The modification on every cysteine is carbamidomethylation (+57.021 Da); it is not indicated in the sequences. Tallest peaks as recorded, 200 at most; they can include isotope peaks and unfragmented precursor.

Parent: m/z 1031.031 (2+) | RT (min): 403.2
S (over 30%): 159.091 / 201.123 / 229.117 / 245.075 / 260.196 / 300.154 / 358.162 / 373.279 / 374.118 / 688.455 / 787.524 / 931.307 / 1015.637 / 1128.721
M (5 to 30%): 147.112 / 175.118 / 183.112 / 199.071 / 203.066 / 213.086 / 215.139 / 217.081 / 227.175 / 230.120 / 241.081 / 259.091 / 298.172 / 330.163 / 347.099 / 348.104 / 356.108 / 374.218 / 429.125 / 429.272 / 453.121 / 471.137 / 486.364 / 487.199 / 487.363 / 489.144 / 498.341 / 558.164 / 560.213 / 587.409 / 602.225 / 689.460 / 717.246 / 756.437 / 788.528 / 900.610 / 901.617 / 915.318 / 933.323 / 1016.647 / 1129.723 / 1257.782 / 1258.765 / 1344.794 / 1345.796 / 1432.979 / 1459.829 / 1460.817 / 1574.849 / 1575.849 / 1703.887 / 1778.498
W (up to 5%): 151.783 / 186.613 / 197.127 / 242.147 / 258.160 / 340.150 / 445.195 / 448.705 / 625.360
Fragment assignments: 147.11 -> y1 | 197.13 -> TL-H2O internal | 199.07 -> SE-H2O internal | 201.12 -> a2 | 203.07 -> DS internal | 215.14 -> TL internal | 217.08 -> SE internal | 227.18 -> LL internal | 229.12 -> b2 | 230.12 -> b2 isotope | 241.08 -> EE-H2O internal | 245.08 -> DE internal | 259.09 -> EE internal | 260.20 -> y2 | 330.16 -> a3 | 340.15 -> b3-H2O | 356.11 -> DEE-H2O internal | 358.16 -> b3 | 373.28 -> y3 | 374.12 -> DEE internal | 429.27 -> TTLL internal | 486.36 -> y4 | 487.20 -> b4 | 487.36 -> y4 isotope | 489.14 -> DEED internal | 587.41 -> y5 | 602.23 -> b5 | 688.46 -> y6 | 689.46 -> y6 isotope | 717.25 -> b6 | 787.52 -> y7 | 788.53 -> y7 isotope | 900.61 -> y8 | 901.62 -> y8 isotope | 915.32 -> b8-H2O | 933.32 -> b8 | 1015.64 -> y9 | 1016.65 -> y9 isotope | 1128.72 -> y10 | 1129.72 -> y10 isotope | 1344.79 -> y12 | 1459.83 -> y13 | 1574.85 -> y14 | 1575.85 -> y14 isotope | 1703.89 -> y15
Suggested sequence: LDEEDDSELDIVTTLLIK, probability 0.99
Calculated monoisotopic mass: 2060.0413 Da | Share of listed intensity explained: 73% | Bond coverage: 15 of 17 | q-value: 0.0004 | Observed mass: 2060.047 Da | Residues whose order the peaks leave open: L1-D2, S7-E8

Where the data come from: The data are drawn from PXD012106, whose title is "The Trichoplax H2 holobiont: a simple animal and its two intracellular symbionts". The sample material stems from Trichoplax sp. H2. Recorded for this sample: material: whole animals. The sample was digested using trypsin. How were the spectra acquired? On Q Exactive, using HCD.